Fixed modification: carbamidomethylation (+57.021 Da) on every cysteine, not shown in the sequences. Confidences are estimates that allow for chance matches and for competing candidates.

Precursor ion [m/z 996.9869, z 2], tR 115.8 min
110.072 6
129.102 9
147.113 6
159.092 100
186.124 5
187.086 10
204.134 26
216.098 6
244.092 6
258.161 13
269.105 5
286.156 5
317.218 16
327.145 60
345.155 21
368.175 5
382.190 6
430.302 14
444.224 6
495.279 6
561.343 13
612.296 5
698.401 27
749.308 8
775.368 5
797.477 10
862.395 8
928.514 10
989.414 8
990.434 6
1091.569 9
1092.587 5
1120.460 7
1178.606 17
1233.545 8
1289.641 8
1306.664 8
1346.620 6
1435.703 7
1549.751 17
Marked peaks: 147.113 -> y1 +K, 204.134 -> y2 +G, 317.218 -> y3 +L, 430.302 -> y4 +L, 561.343 -> y5 +M, 698.401 -> y6 +H, 797.477 -> y7 +V, 928.514 -> y8 +M, 1091.569 -> y9 +Y, 1178.606 -> y10 +S, 1306.664 -> y11 +Q, 1435.703 -> y12 +E, 1549.751 -> y13 +N, 345.155 -> b3 +GTW, 444.224 -> b4 +V, 129.102 -> y1-18, 186.124 -> y2-18, 1289.641 -> y11-17, 327.145 -> b3-18, 216.098 -> int QS, 244.092 -> int NE, 258.161 -> int WV-28, 269.105 -> int HM, 286.156 -> int WV, 368.175 -> int MVH, 382.190 -> int HML, 110.072 -> immonium H, 159.092 -> immonium W
Best match: GTWVNEQSYMVHMLLGK (firm, 99%)
Modifications: none
Calculated mass: 1991.9597 Da
Bonds covered: 14 of 16
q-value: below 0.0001
Protein: Nitrate reductase (napA, A0AAI8QH72)
Neutral mass: 1991.959 Da
Residues the ladder does not order: G1-W3

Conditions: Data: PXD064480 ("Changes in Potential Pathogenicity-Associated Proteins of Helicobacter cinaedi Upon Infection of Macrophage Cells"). The sample was obtained from Helicobacter cinaedi CCUG 18818 = ATCC BAA-847. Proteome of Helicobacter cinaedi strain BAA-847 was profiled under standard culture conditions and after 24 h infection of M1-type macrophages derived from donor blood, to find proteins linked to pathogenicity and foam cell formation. Sample details: strain: ATCC BAA-847. Peptides were produced with trypsin as the protease. MS/MS acquired on Q Exactive HF.